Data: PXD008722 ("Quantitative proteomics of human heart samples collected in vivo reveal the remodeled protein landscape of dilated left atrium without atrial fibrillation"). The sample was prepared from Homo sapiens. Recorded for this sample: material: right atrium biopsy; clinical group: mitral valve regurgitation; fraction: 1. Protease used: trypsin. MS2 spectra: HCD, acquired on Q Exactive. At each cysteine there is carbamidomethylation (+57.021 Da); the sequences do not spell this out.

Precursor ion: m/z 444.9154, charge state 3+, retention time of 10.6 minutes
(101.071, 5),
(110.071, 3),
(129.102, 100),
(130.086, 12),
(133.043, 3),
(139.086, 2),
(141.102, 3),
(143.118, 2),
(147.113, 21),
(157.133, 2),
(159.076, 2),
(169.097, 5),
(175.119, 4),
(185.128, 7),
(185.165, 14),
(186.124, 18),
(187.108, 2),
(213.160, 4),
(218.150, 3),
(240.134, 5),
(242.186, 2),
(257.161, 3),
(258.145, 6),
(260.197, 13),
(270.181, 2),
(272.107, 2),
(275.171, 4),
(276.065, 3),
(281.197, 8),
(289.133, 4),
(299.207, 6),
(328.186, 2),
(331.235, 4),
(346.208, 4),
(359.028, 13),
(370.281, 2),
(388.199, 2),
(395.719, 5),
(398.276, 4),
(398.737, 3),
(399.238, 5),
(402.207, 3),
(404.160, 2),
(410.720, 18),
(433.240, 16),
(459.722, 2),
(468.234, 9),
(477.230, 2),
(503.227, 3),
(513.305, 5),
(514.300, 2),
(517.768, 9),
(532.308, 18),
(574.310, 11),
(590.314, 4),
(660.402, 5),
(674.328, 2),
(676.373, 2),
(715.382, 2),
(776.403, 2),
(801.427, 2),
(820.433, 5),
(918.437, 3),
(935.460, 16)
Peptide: GKLVDCKVSAQK
Match probability: 0.99
Other possibilities: nothing close
Modified residues: only the fixed ones
Precursor error: +0.9 ppm
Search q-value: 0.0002
Neutral mass: 1331.724 Da
Order taken from the database: G1-K2
Peak annotations:
147.113 → y1 +K
275.171 → y2 +Q
346.208 → y3 +A
433.240 → y4 +S
532.308 → y5 +V
660.402 → y6 +K
820.433 → y7 +C
410.720 → y7 2+
935.460 → y8 +D
468.234 → y8 2+
517.768 → y9 2+ +V
574.310 → y10 2+ +L
186.124 → b2 +GK
299.207 → b3 +L
398.276 → b4 +V
513.305 → b5 +D
801.427 → b7 +CK
129.102 → y1-H2O
130.086 → y1-NH3
257.161 → y2-H2O
258.145 → y2-NH3
514.300 → y5-H2O
402.207 → y7-NH3 2+
918.437 → y8-NH3
459.722 → y8-NH3 2+
169.097 → b2-NH3
281.197 → b3-H2O
141.102 → b3-H2O 2+
370.281 → a4
159.076 → internal-SA
185.165 → internal-LV-CO
187.108 → internal-VS
213.160 → internal-LV
242.186 → internal-KL
276.065 → internal-DC
289.133 → internal-CK
328.186 → internal-LVD
388.199 → internal-CKV
404.160 → internal-DCK
503.227 → internal-VDCK
101.071 → imm(Q)
133.043 → imm(C(cam))